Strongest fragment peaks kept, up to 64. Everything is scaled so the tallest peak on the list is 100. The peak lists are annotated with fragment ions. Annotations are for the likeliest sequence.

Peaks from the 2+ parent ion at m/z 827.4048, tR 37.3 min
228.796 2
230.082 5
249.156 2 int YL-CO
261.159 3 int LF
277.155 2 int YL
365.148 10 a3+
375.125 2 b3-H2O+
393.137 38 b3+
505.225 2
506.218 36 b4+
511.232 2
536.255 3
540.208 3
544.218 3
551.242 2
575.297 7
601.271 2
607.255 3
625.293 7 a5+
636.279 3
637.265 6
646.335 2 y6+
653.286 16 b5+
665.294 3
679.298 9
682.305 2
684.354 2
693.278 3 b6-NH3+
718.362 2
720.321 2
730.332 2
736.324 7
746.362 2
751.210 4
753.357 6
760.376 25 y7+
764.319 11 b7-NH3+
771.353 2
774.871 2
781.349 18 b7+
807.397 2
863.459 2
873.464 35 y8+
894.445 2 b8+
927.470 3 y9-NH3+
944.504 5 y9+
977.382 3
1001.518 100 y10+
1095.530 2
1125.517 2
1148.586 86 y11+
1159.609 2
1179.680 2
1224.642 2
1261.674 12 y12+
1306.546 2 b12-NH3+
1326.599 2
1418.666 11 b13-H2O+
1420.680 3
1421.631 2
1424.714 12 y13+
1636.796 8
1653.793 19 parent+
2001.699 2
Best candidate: DNYLFGAINDAELAK, secure
Calculated monoisotopic mass: 1652.8046 Da
Precursor mass error: -5.8 ppm
From protein: Protein disulfide-isomerase (PDIGIT_LOCUS11602, A0A9W4UND8)
Taxon: Periconia digitata

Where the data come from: Organism of origin: Periconia digitata. Sample details: strain: Y3 (CNCM I-4278); material: mycelium. Digestion: trypsin. Measurements were performed with timsTOF Pro as the instrument.